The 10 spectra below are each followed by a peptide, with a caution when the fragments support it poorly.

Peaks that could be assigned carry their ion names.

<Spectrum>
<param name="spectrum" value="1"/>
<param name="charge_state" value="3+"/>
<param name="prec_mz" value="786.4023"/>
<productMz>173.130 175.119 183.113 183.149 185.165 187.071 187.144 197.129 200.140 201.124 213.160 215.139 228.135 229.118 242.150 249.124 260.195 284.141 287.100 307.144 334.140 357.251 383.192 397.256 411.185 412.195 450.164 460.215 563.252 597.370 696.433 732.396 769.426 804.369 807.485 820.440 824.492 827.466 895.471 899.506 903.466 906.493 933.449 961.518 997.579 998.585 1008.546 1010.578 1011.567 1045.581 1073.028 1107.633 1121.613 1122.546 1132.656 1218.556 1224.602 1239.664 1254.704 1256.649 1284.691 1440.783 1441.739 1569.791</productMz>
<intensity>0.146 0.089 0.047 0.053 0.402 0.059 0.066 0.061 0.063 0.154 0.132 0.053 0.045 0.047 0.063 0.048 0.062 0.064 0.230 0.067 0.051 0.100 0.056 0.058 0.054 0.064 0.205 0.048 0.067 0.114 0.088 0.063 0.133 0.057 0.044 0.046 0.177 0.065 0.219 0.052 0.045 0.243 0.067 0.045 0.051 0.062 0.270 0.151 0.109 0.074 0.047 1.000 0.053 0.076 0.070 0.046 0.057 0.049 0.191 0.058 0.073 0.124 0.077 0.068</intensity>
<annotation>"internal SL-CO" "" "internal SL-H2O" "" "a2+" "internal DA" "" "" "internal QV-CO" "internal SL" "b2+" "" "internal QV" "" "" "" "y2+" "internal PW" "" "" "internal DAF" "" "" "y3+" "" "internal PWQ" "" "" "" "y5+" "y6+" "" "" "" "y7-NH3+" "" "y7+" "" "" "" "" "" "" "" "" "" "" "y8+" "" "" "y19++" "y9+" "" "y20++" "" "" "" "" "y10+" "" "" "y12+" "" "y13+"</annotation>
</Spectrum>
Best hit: IVGGQDAFEGEFPWQVSLHIK
ID confidence: 99%
Competing matches: n/a
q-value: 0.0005 | Protein match: Suppressor of tumorigenicity 14 protein homolog (st14a, A0A8M1N8U6) | Location: 597-617

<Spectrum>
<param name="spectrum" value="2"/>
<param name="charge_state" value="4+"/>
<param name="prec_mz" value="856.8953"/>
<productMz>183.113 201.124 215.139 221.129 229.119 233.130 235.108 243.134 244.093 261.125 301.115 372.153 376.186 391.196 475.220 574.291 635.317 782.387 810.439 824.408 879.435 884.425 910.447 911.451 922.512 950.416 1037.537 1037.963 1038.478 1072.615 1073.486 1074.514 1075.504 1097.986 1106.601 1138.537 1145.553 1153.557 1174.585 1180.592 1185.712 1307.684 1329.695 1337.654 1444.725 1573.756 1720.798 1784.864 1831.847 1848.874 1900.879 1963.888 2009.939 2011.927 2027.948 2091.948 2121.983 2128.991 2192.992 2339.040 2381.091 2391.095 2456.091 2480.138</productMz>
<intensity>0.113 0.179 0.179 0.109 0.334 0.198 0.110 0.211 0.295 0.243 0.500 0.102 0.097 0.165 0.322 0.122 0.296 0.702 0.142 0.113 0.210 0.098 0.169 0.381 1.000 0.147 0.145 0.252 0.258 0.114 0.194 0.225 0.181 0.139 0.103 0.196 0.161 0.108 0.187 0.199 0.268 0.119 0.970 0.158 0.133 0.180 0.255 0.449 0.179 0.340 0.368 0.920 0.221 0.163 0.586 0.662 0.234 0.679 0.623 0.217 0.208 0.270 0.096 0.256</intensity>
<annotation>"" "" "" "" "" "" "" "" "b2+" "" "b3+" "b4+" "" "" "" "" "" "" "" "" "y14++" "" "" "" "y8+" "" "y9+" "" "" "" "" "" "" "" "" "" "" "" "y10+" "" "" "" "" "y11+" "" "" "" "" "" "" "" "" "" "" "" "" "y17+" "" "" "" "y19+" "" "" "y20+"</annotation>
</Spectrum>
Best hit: DQGAPYVDVVC[Carbamidomethyl]VNSYFSWYHDPGHTELIR
ID confidence: 90%
Competing matches: n/a
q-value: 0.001 | Protein match: Beta-glucuronidase (gusb, F1QGS9) | Location: 489-517

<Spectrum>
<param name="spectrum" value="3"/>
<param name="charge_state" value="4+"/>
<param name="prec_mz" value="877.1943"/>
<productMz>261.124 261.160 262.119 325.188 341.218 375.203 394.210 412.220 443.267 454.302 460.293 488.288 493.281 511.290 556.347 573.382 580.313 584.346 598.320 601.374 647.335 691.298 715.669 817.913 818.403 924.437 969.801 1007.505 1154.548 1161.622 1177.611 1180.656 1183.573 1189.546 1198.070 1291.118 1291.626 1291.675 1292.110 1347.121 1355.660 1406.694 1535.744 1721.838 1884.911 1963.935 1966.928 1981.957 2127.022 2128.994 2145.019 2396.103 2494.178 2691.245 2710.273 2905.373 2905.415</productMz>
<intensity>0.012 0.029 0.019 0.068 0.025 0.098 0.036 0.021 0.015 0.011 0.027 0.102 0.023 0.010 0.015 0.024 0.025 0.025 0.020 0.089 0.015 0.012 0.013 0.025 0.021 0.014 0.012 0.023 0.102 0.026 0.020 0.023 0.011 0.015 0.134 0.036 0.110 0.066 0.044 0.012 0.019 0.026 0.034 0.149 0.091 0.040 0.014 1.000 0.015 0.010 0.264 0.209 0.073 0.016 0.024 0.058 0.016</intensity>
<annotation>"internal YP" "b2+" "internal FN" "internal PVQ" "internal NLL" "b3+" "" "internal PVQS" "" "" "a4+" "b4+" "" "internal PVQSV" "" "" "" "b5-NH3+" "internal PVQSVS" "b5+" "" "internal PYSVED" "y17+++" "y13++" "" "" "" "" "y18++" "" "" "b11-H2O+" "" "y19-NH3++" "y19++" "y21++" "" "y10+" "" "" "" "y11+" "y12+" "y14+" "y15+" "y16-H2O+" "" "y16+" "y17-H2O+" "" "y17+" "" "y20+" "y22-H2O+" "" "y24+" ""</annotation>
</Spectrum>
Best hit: IFNLLPVQSVSYYPYSVEDEQPC[Carbamidomethyl]LHVRPR
ID confidence: 98%
Competing matches: n/a
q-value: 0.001 | Protein match: Alpha-2-macroglobulin-like isoform X1 (a2m2f, A0A8M1PZW5) | Location: 630-658

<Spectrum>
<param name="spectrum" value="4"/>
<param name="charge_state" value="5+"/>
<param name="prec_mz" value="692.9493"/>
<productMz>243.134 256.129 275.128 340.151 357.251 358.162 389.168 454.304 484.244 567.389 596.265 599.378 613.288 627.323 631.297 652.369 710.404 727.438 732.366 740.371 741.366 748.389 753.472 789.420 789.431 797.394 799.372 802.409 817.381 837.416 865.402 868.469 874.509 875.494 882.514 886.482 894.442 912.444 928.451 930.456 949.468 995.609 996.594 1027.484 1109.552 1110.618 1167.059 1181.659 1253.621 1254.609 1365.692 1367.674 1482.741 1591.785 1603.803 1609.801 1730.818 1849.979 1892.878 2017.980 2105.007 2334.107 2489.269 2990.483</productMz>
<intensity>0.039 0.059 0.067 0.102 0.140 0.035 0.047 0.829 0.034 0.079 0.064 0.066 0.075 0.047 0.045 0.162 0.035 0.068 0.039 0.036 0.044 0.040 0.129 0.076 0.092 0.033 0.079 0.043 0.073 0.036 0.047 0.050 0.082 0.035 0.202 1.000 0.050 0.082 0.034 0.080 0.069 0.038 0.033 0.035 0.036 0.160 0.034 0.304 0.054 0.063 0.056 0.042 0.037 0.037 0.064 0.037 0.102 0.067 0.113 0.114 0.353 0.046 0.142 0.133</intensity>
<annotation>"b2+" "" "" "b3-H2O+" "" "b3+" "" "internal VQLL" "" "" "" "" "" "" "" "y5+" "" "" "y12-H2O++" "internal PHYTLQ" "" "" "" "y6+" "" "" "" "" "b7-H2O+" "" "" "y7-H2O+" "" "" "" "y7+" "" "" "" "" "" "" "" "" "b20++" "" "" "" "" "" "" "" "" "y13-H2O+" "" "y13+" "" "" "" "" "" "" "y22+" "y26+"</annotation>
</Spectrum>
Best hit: ELDLSYNHPGQSGVQLLQHTLEDPHYTLQK
ID confidence: 90%
Competing matches: n/a
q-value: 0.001

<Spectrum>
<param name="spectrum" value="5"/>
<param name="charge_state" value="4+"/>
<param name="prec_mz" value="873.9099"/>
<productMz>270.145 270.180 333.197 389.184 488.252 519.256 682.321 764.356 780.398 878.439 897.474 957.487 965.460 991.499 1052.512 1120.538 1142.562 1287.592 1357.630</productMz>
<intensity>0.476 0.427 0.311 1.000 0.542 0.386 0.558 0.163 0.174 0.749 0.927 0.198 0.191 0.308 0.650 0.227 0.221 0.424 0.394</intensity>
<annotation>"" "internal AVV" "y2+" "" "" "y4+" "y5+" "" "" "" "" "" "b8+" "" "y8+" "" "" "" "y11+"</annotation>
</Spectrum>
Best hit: YNLNFQNAVAAC[Carbamidomethyl]QEQDAVVASFEQLYGEWK
ID confidence: 60%
Competing matches: something else, 40%

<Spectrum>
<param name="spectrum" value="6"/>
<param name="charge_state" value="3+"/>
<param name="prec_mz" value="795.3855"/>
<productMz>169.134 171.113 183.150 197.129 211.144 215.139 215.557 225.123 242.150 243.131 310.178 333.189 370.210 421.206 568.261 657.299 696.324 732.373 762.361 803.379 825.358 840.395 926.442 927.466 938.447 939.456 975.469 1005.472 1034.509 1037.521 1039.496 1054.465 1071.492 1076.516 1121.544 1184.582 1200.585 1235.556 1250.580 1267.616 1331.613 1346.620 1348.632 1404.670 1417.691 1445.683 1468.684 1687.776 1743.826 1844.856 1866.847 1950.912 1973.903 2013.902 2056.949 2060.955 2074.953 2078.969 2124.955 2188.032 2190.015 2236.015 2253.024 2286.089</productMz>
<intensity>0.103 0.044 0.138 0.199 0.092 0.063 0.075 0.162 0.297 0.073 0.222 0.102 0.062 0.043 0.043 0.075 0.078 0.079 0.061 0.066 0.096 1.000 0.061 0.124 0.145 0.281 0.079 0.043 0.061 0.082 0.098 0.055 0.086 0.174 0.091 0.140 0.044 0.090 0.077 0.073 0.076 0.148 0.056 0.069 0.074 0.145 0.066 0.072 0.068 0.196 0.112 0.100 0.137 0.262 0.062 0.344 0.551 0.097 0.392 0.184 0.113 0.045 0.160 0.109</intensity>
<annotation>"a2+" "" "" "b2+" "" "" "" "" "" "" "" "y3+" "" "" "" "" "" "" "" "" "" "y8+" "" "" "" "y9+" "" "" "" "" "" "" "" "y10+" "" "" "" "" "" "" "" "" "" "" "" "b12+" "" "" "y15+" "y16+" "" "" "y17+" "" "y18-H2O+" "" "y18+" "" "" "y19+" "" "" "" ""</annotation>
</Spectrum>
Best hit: VPITETDIEFYHVPTHGDASR
ID confidence: 90%
Competing matches: n/a
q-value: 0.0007 | Protein match: PDZ and LIM domain 5 (pdlim5a, Q6DG04) | Location: 224-244

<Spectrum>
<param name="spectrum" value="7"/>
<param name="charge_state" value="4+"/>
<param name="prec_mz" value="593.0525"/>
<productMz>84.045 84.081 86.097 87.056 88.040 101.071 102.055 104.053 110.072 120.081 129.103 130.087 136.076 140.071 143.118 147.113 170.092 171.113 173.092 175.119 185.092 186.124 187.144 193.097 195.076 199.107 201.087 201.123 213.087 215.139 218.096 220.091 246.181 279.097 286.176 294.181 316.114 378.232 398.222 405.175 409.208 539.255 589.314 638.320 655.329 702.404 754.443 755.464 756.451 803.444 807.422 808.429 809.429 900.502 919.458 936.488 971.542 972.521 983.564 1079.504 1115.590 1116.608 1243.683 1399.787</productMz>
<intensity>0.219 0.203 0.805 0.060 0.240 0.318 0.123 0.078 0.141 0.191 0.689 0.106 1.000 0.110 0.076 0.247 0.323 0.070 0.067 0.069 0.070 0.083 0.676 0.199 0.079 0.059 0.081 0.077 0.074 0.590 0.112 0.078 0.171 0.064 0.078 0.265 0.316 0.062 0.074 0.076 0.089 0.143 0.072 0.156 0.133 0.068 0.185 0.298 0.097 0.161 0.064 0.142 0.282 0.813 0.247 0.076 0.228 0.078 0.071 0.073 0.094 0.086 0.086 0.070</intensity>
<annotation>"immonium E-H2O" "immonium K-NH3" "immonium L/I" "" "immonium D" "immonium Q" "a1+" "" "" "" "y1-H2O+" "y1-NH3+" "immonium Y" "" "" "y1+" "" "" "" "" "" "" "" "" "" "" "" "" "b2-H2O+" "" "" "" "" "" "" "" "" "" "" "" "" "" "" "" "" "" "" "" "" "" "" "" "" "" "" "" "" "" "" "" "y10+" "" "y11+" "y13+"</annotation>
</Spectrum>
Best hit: ETGYYDQLGVKPDASLDEIKK
ID confidence: 60%
Competing matches: something else, 40%

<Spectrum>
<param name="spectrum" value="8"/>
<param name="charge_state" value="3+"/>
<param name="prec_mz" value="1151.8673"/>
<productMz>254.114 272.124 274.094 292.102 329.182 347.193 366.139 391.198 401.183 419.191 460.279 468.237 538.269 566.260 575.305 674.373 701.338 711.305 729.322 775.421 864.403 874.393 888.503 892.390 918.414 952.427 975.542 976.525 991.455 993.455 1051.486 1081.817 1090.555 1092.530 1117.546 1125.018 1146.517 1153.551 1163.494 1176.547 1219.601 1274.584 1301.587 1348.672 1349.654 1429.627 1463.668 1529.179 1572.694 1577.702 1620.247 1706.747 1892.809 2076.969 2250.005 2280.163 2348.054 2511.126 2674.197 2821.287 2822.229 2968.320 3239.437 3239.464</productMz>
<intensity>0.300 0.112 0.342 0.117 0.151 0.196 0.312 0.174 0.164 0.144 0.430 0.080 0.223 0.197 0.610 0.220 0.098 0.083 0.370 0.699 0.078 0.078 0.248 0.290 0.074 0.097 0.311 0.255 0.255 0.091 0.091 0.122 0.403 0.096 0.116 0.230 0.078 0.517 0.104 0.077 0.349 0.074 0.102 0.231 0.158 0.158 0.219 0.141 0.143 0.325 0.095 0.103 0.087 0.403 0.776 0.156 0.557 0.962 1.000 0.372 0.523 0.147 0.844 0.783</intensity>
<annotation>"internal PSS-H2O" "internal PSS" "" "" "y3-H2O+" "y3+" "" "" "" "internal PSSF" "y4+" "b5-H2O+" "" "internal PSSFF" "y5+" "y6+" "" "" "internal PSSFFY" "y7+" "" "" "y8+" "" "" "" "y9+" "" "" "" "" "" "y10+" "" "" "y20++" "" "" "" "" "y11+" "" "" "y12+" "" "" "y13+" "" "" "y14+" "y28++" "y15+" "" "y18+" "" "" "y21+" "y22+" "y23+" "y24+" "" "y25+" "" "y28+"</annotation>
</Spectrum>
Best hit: LTPSSFFYYVGDNKQENDEEDSLTVDIEAK
ID confidence: 99%
Competing matches: n/a
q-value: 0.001 | Protein match: Complement C3 (c3a.2, Q3MU74) | Location: 234-263

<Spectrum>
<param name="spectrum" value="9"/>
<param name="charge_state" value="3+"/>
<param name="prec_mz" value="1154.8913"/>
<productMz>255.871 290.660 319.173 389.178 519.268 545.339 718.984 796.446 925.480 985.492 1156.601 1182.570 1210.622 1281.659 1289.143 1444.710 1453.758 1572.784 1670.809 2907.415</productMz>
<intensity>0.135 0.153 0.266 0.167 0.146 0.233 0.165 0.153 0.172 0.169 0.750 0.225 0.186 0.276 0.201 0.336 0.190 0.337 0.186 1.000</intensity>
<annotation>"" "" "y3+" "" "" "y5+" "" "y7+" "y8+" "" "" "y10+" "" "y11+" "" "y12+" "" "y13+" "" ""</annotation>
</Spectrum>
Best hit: VVEDNPEDFNGWVYLLQYVEQENHLLGSR
ID confidence: 90%
Competing matches: n/a
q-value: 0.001 | Protein match: Pre-mRNA-processing factor 39 (prpf39, Q1JPZ7) | Location: 158-186

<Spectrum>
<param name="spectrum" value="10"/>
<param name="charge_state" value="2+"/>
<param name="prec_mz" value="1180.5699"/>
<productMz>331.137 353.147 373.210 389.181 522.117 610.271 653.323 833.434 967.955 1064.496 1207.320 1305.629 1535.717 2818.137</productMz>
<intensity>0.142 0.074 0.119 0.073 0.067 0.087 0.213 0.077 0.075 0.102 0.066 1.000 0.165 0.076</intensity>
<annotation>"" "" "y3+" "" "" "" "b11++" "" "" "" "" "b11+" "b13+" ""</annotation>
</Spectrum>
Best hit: GYSEILC[Carbamidomethyl]KEKPETPPEEPEK
ID confidence: 60%
Competing matches: something else, 40%

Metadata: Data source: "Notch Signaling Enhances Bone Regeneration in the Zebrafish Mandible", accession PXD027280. Source organism: Danio rerio. The study asks how Notch signaling affects bone regeneration after mandibular injury in zebrafish, using pharmacological Notch inhibition and conditional transgenic Notch stimulation. Proteomics of the regenerating mandible tissue was used to examine how Notch shapes the metabolic landscape of the callus. The digest was prepared with trypsin. Source instrument: Q Exactive HF. The peak lists were processed by MaxQuant, which moves fragments of known charge to their 1+ m/z.